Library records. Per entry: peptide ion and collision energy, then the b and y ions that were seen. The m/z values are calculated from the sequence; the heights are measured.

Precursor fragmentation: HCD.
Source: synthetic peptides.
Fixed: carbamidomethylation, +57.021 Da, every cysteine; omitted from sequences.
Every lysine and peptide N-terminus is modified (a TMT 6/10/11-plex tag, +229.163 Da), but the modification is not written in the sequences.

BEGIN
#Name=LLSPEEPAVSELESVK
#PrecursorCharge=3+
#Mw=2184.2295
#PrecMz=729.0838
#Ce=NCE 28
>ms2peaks
376.276/100 y1
456.338/5 b2
475.344/38 y2
543.370/14 b3
562.376/67 y3
644.372/11 y10++
691.419/64 y4
769.466/13 b5
804.503/28 y5
898.508/89 b6
933.545/7 y6
1020.577/25 y7
1066.598/33 b8
1165.667/26 b9
1252.699/6 b10
1381.741/7 b11
END

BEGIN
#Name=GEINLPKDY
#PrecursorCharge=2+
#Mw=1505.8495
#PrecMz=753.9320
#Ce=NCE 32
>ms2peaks
287.192/4 b1
416.234/28 b2
529.318/16 b3
605.882/20 b7++
643.361/48 b4
663.395/92 b8++
751.419/100 y4
756.445/64 b5
864.503/20 y5
978.546/24 y6
1091.630/16 y7
1220.672/4 y8
END

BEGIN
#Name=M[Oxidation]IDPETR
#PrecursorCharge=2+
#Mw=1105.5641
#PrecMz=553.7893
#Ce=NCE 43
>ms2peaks
175.119/24 y1
276.167/60 y2
377.206/4 b1
490.290/1 b2
502.262/100 y4
605.317/7 b3
617.289/1 y5
730.373/3 y6
END

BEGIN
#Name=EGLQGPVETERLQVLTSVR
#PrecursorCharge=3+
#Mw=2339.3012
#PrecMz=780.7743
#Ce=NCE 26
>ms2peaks
175.119/100 y1
359.213/38 b1
416.234/25 b2
462.267/12 y4
529.318/38 b3
536.335/38 y9++
575.351/25 y5
651.380/50 y11++
657.377/62 b4
674.420/25 y6
713.380/25 b11++
714.398/75 b5
802.478/25 y7
833.952/38 b13++
842.473/38 y15++
883.486/38 b14++
906.502/25 y16++
910.520/25 b7
915.562/25 y8
940.028/25 b15++
990.552/12 b16++
991.555/62 y18++
1034.068/25 b17++
1039.562/25 b8
1083.602/25 b18++
END

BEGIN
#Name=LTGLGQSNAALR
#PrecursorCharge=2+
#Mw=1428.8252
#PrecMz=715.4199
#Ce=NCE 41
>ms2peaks
175.119/100 y1
288.203/10 y2
343.254/57 b1
359.240/10 y3
430.277/19 y4
444.302/22 b2
501.323/52 b3
544.320/8 y5
614.407/60 b4
631.352/10 y6
671.429/35 b5
799.488/27 b6
816.432/24 y8
886.520/13 b7
929.516/7 y9
986.538/24 y10
1000.562/19 b8
1071.600/13 b9
1087.585/42 y11
1142.637/7 b10
END

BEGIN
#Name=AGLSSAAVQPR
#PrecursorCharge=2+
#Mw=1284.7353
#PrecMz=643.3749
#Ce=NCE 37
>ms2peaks
175.119/16 y1
272.172/42 y2
301.207/35 b1
358.229/32 b2
400.230/9 y3
471.313/26 b3
499.299/7 y4
558.345/17 b4
570.336/9 y5
641.373/11 y6
645.377/26 b5
716.414/52 b6
728.405/16 y7
787.451/100 b7
815.437/32 y8
886.520/45 b8
928.521/9 y9
985.543/43 y10
1014.578/24 b9
END

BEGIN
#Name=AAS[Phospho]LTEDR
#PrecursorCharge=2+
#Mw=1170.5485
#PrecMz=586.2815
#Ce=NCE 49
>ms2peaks
175.119/100 y1
290.146/34 y2
301.207/30 b1
372.244/19 b2
419.188/3 y3
520.236/3 y4
633.320/4 y5
END

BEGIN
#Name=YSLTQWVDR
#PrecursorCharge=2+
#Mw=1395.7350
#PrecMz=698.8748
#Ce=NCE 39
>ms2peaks
175.119/100 y1
290.146/7 y2
389.214/4 y3
393.234/20 b1
480.266/17 b2
575.294/4 y4
593.350/14 b3
694.397/13 b4
703.352/3 y5
822.456/20 b5
917.484/3 y7
1004.516/7 y8
1008.535/4 b6
1107.604/1 b7
1222.631/5 b8
END

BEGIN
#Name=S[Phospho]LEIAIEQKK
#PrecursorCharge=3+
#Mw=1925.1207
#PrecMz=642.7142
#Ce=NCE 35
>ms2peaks
367.270/14 y2++
376.276/100 y1
397.169/44 b1
431.300/61 y3++
495.821/42 y4++
510.253/6 b2
552.363/29 y5++
587.882/68 y6++
639.295/24 b3
644.424/68 y7++
708.945/29 y8++
733.534/7 y2
752.379/15 b4
765.487/43 y9++
823.416/10 b5
861.592/8 y3
936.500/8 b6
990.635/13 y4
1065.543/7 b7
1174.756/9 y6
END

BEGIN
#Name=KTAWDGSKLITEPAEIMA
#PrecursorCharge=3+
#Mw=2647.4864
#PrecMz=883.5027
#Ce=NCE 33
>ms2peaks
221.095/30 y2
334.180/4 y3
380.260/4 b3++
530.813/26 b5++
587.428/4 b1
631.312/6 y6
766.434/8 y12++
781.469/10 b8++
838.011/22 b9++
894.553/36 b10++
945.077/26 b11++
945.592/14 b4
1009.598/80 b12++
1060.619/10 b5
1093.643/16 b14++
1158.164/100 b15++
1214.706/20 b16++
END